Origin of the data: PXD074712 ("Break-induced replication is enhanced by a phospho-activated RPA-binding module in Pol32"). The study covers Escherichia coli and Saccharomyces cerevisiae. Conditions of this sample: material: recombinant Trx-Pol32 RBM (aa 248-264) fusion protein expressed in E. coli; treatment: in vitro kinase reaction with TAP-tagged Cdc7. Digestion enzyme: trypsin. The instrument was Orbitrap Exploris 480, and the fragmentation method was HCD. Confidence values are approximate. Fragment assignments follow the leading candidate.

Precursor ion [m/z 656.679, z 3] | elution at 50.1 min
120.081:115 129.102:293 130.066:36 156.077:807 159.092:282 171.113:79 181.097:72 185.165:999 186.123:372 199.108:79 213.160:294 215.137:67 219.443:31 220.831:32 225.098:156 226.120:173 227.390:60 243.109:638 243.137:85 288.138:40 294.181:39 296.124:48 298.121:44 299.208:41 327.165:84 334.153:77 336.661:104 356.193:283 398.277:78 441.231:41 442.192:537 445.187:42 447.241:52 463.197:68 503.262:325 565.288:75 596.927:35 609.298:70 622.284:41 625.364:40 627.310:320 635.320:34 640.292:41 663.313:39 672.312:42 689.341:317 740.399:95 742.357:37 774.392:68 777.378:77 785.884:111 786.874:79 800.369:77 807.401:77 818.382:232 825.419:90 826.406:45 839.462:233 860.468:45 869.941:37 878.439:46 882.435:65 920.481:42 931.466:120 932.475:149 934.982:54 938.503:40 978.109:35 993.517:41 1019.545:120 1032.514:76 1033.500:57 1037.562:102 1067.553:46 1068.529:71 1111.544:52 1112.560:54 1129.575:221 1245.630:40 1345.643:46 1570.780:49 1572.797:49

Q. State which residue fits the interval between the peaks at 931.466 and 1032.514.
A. With a residue mass of 101.048, threonine (T) matches the gap of 101.048.

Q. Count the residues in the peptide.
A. A total of 17 residues.

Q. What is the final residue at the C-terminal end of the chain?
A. Histidine (H).

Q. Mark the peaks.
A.
  156.077 y1
  243.109 y2
  356.193 y3
  503.262 y4
  689.341 y5
  818.382 y6
  931.466 y7
  1032.514 y8
  1129.575 y9
  565.288 y9++
  1345.643 y11
  785.884 y13++
  878.439 y15++
  934.982 y16++
  213.160 b2
  398.277 b4
  839.462 b8
  1037.562 b10
  225.098 y2-H2O
  800.369 y6-H2O
  1019.545 b10-H2O
  185.165 a2
  171.113 internal-LG
  181.097 internal-PT-H2O
  186.123 internal-GK
  199.108 internal-PT
  215.137 internal-TL
  226.120 internal-PQ
  243.137 internal-LE
  299.208 internal-LGK
  327.165 internal-PQT
  334.153 internal-WF
  441.231 internal-PTLE
  442.192 internal-PQTD
  445.187 internal-EWF-H2O
  447.241 internal-WFL
  463.197 internal-EWF
  627.310 internal-PTLEW
  640.292 internal-PQTDPT
  120.081 imm(F)
  159.092 imm(W)

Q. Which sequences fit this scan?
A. {"VLGKPQTDPTLEWFLSH": 0.99}

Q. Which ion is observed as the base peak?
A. Peak m/z 185.165 -> a2: the first 2 residues (VL), charge 1+, minus CO.

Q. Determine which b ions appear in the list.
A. b2, b4, b8 and b10.

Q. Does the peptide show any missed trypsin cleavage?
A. Zero missed sites.

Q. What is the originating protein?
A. cAMP-activated global transcriptional regulator CRP (crp, P0ACK0, Escherichia coli), residues 2 to 18.